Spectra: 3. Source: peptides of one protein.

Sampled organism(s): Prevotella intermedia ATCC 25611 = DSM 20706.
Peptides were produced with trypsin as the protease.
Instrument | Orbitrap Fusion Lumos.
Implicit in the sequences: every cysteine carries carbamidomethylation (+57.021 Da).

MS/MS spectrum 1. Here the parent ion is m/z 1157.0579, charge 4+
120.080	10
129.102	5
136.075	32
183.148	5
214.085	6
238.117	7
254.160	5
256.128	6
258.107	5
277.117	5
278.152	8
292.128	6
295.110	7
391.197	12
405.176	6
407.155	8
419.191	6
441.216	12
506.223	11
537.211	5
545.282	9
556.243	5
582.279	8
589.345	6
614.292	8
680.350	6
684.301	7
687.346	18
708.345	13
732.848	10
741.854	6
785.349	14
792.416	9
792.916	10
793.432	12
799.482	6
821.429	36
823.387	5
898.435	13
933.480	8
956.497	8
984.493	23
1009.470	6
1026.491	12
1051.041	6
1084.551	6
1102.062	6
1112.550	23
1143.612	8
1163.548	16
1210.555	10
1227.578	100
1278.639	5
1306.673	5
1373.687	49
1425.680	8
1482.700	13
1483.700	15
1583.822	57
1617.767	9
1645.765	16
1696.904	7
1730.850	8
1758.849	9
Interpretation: RPYQYLYQDPTGYIFM(+15.99)NQETFEQIPIPLHQITGADYMK (99%)
Fragment ions: 278.152 = y2, 441.216 = y3, 556.243 = y4, 684.301 = y6, 785.349 = y7, 898.435 = y8, 1026.491 = y9, 1163.548 = y10, 582.279 = y10^2+, 1373.687 = y12, 687.346 = y12^2+, 1583.822 = y14, 792.416 = y14^2+, 1696.904 = y15, 1051.041 = y18^2+, 254.160 = b2, 545.282 = b4, 708.345 = b5, 821.429 = b6, 984.493 = b7, 1112.550 = b8, 1227.578 = b9, 614.292 = b9^2+, 1425.680 = b11, 1482.700 = b12, 741.854 = b12^2+, 1645.765 = b13, 823.387 = b13^2+, 1758.849 = b14, 129.102 = y1-H2O, 1009.470 = y9-NH3, 1210.555 = b9-NH3, 732.848 = b12-H2O^2+, 1617.767 = b26-H2O^2+, 680.350 = a5, 793.432 = a6, 956.497 = a7, 1084.551 = a8, 1730.850 = a14, 238.117 = int PTG-H2O, 256.128 = int PTG, 258.107 = int QE, 277.117 = int FE, 292.128 = int YQ, 295.110 = int FM(+15.99), 405.176 = int FEQ, 407.155 = int YQD, 419.191 = int PTGY, 506.223 = int QETF, 537.211 = int FM(+15.99)NQ, 589.345 = int PLHQI, 120.080 = Imm-F, 136.075 = Imm-Y, 792.916 = y14^2+ isotope, 1483.700 = b12 isotope

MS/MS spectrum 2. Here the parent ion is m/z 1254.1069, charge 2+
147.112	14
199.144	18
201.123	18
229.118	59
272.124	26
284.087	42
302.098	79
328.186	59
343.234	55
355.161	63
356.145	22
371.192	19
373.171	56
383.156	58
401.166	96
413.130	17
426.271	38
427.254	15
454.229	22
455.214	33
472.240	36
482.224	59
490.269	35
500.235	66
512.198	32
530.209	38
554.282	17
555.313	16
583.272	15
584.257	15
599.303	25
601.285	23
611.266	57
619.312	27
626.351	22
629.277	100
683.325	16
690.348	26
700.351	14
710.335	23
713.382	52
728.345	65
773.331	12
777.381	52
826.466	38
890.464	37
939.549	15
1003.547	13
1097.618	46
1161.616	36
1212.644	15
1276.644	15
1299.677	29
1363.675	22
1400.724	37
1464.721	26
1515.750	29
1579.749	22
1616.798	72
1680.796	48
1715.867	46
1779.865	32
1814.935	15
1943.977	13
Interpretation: EGDVVEVVTDTSDGTILSAEM(+15.99)PVK (99%)
Fragment ions: 147.112 = y1, 343.234 = y3, 490.269 = y4, 619.312 = y5, 690.348 = y6, 777.381 = y7, 890.464 = y8, 1003.547 = y9, 1161.616 = y11, 1276.644 = y12, 1363.675 = y13, 1464.721 = y14, 1579.749 = y15, 1680.796 = y16, 1779.865 = y17, 302.098 = b3, 401.166 = b4, 500.235 = b5, 629.277 = b6, 728.345 = b7, 426.271 = y4-CH4SO, 555.313 = y5-CH4SO, 626.351 = y6-CH4SO, 713.382 = y7-CH4SO, 826.466 = y8-CH4SO, 939.549 = y9-CH4SO, 1097.618 = y11-CH4SO, 1212.644 = y12-CH4SO, 1299.677 = y13-CH4SO, 1400.724 = y14-CH4SO, 1515.750 = y15-CH4SO, 1616.798 = y16-CH4SO, 1715.867 = y17-CH4SO, 1814.935 = y18-CH4SO, 1943.977 = y19-CH4SO, 284.087 = b3-H2O, 383.156 = b4-H2O, 482.224 = b5-H2O, 611.266 = b6-H2O, 710.335 = b7-H2O, 373.171 = a4, 472.240 = a5, 601.285 = a6, 700.351 = a7, 199.144 = int VV, 201.123 = int VT, 229.118 = int VE, 272.124 = int GDV, 328.186 = int VVE, 371.192 = int GDVV, 427.254 = int VVEV

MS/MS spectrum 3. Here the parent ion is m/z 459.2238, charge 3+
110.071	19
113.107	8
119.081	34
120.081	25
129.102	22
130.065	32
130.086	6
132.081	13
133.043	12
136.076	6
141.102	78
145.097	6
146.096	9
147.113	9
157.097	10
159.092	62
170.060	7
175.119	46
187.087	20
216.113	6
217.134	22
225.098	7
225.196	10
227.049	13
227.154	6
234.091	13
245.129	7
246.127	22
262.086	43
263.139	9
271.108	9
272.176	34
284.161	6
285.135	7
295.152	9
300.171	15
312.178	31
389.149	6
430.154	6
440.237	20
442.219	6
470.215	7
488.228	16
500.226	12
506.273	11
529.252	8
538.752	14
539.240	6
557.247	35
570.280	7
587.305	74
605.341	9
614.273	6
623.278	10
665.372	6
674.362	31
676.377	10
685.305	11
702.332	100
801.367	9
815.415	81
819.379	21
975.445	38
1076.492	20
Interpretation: IWTCIDFQHR (99%)
Fragment ions: 175.119 = y1, 312.178 = y2, 440.237 = y3, 587.305 = y4, 702.332 = y5, 815.415 = y6, 975.445 = y7, 488.228 = y7^2+, 1076.492 = y8, 538.752 = y8^2+, 300.171 = b2, 295.152 = y2-NH3, 570.280 = y4-NH3, 685.305 = y5-NH3, 623.278 = y9-NH3^2+, 272.176 = a2, 234.091 = int TC-CO, 262.086 = int TC, 389.149 = int CID, 110.071 = Imm-H, 120.081 = Imm-F, 133.043 = Imm-C(cam), 159.092 = Imm-W

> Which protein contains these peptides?
Elongation factor P (efp, A0A2A6EID5).

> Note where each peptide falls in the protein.
IWTCIDFQHR (19-28), RPYQYLYQDPTGYIFMNQETFEQIPIPLHQITGADYMK (68-105), EGDVVEVVTDTSDGTILSAEMPVK (106-129).

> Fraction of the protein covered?
The sequence coverage is 72 of 188 residues, equal to 38%.